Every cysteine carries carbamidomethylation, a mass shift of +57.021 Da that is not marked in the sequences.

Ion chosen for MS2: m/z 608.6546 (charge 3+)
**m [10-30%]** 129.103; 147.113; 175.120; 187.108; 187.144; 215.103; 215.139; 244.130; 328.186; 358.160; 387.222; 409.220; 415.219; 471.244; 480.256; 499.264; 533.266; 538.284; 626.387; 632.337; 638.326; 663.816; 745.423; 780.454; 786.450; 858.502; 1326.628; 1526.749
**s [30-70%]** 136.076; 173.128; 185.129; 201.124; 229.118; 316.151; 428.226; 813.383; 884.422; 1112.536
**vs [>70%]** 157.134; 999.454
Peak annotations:
m/z 129.10: y1-H2O
m/z 147.11: y1
m/z 157.13: a2
m/z 173.13: int IS-CO
m/z 185.13: b2
m/z 187.11: int DV-CO
m/z 201.12: int IS
m/z 215.10: int DV
m/z 229.12: int LD
m/z 316.15: int SLD
m/z 328.19: int LDV
m/z 415.22: int SLDV
m/z 428.23: y4
m/z 499.26: y5
m/z 663.82: y13 2+
m/z 813.38: y8
m/z 884.42: y9
m/z 999.45: y10
m/z 1112.54: y11
m/z 1326.63: y13
m/z 1526.75: y15
Interpretation: ALISLDVLDAGEQAGHSK - 99%
Modified residues: none
Precursor error: -0.3 ppm
Share of listed intensity explained: 70%
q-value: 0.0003
Order taken from the database: A1-L2, S4-L5, D6-V7, G11-Q13, G15-S17

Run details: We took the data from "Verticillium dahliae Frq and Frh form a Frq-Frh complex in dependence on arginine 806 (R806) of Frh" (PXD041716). Source organism: Verticillium dahliae JR2. Sample conditions: strain: JR2; material: mycelium; medium: simulated xylem medium; time: 2 days; extract: GFP pull-down eluate. For digestion, trypsin was used. These spectra were measured on Q Exactive HF. Charge deconvolution was applied to those fragments whose charge was readable.